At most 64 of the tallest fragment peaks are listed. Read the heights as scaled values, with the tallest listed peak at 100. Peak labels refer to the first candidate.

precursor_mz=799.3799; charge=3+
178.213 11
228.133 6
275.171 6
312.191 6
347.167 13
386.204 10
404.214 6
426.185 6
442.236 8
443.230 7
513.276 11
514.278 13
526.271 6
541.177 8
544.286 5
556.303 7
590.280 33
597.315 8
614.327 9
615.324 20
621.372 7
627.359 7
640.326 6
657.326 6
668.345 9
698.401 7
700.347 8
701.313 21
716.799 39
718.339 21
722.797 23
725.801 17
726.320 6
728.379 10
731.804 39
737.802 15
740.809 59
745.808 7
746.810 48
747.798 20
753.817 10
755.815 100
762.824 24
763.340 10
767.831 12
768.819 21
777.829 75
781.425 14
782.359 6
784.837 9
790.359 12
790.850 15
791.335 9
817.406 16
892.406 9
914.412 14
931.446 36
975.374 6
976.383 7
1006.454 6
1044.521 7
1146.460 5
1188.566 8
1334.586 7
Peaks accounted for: {"y2": 275.171, "y3": 404.214, "y5": 590.280, "y6": 718.339, "y9": 1044.521, "y11": 1188.566, "b5": 443.230, "b6": 556.303, "y3-H2O": 386.204, "y6-NH3": 701.313, "b7-NH3": 640.326, "b14-H2O": 1334.586}
Proposed peptides:
1) AGISNLTGYEDSGSVNIQGEEQK	0.90
Precursor mass error: +1.6 ppm
Explained intensity: 14%
Backbone bonds with an ion: 8 of 22
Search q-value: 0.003
Protein: Uncharacterized protein (I4F81_003392, A0ACC3BS32)
Residues: 87-109
Observed mass: 2395.118 Da
Residues the ladder does not order: A1-N5, T7-S12, G13-S14, V15-I17, G19-E20, Q22-K23

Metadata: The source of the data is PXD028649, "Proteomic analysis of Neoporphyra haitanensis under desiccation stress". Sampled organism(s): Pyropia haitanensis. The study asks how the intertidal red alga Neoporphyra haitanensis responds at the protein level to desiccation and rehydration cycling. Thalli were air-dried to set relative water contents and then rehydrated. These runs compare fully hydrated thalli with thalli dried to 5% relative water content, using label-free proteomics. Sample details: material: thalli; treatment: hydrated (control). Proteolysis was carried out with trypsin. Fragment spectra were generated by HCD and measured on Orbitrap Fusion Lumos.